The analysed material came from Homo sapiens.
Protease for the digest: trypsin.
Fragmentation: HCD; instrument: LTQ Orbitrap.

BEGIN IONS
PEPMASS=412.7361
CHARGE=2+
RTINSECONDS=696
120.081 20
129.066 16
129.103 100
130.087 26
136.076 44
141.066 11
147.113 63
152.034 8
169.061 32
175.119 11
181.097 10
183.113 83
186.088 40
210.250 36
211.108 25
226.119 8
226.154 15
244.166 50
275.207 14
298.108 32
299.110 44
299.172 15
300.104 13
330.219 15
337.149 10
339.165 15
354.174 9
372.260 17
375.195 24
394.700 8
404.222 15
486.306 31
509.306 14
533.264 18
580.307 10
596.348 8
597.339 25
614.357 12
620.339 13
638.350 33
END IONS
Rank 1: [-17.0265]-QVQNKPK, 0.98
Modifications: cyclisation to pyroglutamate on the N-terminus; Formula: C36H61N11O11; Calculated monoisotopic mass: 823.4552 Da; Mass error: +3.0 ppm; Share of listed intensity explained: 50%; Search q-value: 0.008; From protein: Cell division cycle protein 27 homolog (CDC27, P30260); Organism: Homo sapiens
Annotation: 147.11 [y1]; 244.17 [y2]; 372.26 [y3]; 486.31 [y4]; 614.36 [y5]; 211.11 [b2]; 339.17 [b3]; 129.10 [y1-H2O]; 130.09 [y1-NH3]; 226.15 [y2-H2O]; 597.34 [y5-NH3]; 299.17 [y5-NH3^2+]; 183.11 [a2]; 404.22 [precursor-NH3^2+]